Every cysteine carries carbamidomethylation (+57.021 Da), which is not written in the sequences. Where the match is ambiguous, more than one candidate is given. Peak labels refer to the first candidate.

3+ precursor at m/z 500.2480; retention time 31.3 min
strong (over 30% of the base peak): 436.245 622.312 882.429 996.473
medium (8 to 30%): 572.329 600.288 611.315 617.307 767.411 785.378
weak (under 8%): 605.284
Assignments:
| m/z | ion |
|---|---|
| 622.312 | y(4) |
| 785.378 | y(5) +Y |
| 882.429 | y(6) +P |
| 996.473 | y(7) +N |
| 611.315 | y(9) 2+ +PK |
| 617.307 | b(5) |
| 605.284 | y(4)-NH3 |
Ranked matches:
  YNPKNPYWFNR (prob. 99%)
Monoisotopic mass: 1497.7153 Da
Mass error: +4.6 ppm
Bonds covered: 5 of 10

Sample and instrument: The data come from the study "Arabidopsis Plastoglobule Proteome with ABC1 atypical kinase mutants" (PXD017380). The sample analysed here came from Arabidopsis thaliana. Sample conditions: strain: Col-0; time: 2.5 weeks growth; medium: soil, 16 hour photoperiod. Cleaved with trypsin. The mass spectrometer used for acquisition was Q Exactive.